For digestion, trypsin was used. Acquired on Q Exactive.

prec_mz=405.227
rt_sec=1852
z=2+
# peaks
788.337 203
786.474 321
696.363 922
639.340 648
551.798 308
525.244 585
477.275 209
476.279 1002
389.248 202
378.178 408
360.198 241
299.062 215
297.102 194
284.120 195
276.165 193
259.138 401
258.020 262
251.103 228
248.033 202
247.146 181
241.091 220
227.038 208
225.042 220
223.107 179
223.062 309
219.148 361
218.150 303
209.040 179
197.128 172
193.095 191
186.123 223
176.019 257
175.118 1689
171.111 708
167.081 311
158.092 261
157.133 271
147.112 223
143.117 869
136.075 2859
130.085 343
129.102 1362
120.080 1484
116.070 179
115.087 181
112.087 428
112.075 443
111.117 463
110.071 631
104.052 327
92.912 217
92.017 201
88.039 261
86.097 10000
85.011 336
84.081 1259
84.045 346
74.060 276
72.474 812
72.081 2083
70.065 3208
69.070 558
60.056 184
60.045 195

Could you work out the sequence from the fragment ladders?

The neutral mass calculated from the precursor m/z 405.227 and charge 2+ is 808.439 Da.

Start at 19.018 (water plus a proton) and follow the y series from the C-terminus:
y1 175.118: +156.100 = R
y2 276.165: +101.047 = T
y3 389.248: +113.083 = L/I
y4 476.279: +87.031 = S
y5 639.340: +163.061 = Y
y6 696.363: +57.023 = G
MH+ - last y ion: 113.08 = L/I

LGYSITR, calculated mass 808.444 Da, is the peptide that was matched. Caveat: nothing in these steps tells L from I.

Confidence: 99%
Fragment annotation: 60.045 [imm. S], 74.060 [imm. T], 86.097 [imm. L/I], 112.087 [imm. R-NH3], 136.075 [imm. Y], 143.117 [a2], 158.092 [y1-NH3], 171.111 [b2], 175.118 [y1], 223.107 [int(YS-CO)], 251.103 [int(YS)], 259.138 [y2-NH3], 276.165 [y2], 389.248 [y3], 476.279 [y4], 639.340 [y5], 696.363 [y6]